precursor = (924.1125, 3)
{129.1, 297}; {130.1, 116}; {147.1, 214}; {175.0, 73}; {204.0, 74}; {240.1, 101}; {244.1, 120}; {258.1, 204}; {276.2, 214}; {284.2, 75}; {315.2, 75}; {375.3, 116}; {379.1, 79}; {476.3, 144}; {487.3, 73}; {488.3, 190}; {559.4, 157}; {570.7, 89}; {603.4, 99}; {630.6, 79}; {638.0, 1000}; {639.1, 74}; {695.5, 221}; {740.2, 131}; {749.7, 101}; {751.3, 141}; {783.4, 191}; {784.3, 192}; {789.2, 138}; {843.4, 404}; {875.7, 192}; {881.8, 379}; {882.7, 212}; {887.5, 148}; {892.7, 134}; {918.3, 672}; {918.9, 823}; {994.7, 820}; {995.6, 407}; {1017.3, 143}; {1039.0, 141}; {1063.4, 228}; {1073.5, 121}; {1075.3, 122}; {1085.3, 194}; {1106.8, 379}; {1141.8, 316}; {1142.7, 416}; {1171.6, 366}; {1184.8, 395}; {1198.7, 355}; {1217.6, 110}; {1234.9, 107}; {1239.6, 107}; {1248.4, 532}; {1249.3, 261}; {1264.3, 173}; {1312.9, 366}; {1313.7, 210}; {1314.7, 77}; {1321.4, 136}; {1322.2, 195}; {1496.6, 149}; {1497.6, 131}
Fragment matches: 147.1 y1; 276.2 y2; 375.3 y3; 488.3 y4; 603.4 y5; 789.2 y7; 1017.3 y9; 638.0 y11++; 695.5 y12++; 994.7 y17++; 1063.4 y18++; 1106.8 y19++; 1264.3 y22++; 843.4 y22+++; 881.8 y23+++; 244.1 b2; 559.4 b5; 783.4 b7; 1496.6 b13; 1141.8 b20++; 1198.7 b21++; 1248.4 b22++; 1312.9 b23++; 129.1 y1-H2O; 258.1 y2-H2O; 887.5 y8-NH3; 875.7 b23+++ or y23-H2O+++; 918.3 parent-H2O+++; 1497.6 b13 isotope
Plausible peptides:
1. KDSVESHPTWVDDTRIDADDIVEK 0.99
Theoretical neutral mass: 2769.3093 Da
Mass error: +2.3 ppm
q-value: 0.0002
Source protein: Early estrogen-induced gene 1 protein (Eeig1, Q78T81)
Location: 317-340
Precursor neutral mass: 2769.316 Da
Order not fixed by the main ion series: S3-E5, P8-D12, T14-R15, I16-D17, A18-D19

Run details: Species of origin: Mus musculus. The study seeks binding partners of the synaptic protein CTNND2 (delta-catenin) in developing synapses. Synaptic membrane fractions from postnatal day 15 mouse brains were immunoprecipitated with an anti-CTNND2 antibody or control rabbit IgG, and the bound proteins were identified by LC-MS/MS. Experimental condition: strain: Swiss; material: brain synaptic membrane fraction; time: postnatal day 15. Enzyme: trypsin. The mass spectrometer used was Orbitrap Fusion, with HCD as the fragmentation method. The fragment scans are low resolution (about ±0.5 m/z).